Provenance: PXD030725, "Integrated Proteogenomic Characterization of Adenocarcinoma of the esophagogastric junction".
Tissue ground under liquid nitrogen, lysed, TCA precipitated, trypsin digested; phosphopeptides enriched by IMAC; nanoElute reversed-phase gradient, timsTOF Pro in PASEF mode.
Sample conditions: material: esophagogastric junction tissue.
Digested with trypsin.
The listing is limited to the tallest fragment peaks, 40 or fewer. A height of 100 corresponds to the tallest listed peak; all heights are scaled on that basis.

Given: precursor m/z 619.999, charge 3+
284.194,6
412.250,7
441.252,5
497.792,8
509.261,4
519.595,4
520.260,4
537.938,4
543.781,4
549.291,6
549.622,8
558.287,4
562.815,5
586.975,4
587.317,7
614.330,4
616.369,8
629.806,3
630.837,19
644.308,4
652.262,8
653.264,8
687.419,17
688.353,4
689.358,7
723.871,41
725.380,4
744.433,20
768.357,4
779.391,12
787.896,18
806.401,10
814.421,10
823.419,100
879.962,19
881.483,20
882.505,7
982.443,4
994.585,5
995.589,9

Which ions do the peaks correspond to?
y5 616.369; y6 687.419; y7 744.433; y8 881.483; y8 2+ 441.252; y9 994.585; y9 2+ 497.792; y11 2+ 630.837; y12 2+ 688.353; y13 2+ 723.871; y14 2+ 787.896; y15 2+ 823.419; y16 2+ 879.962; y16 3+ 586.975; b3 284.194; b4 412.250; y14-NH3 2+ 779.391; y15-H2O 2+ 814.421; prec-NH3 3+ 614.330

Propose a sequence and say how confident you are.
VLAQADHELHGAQLSLR
Est. probability: 0.99
Runners-up: nothing close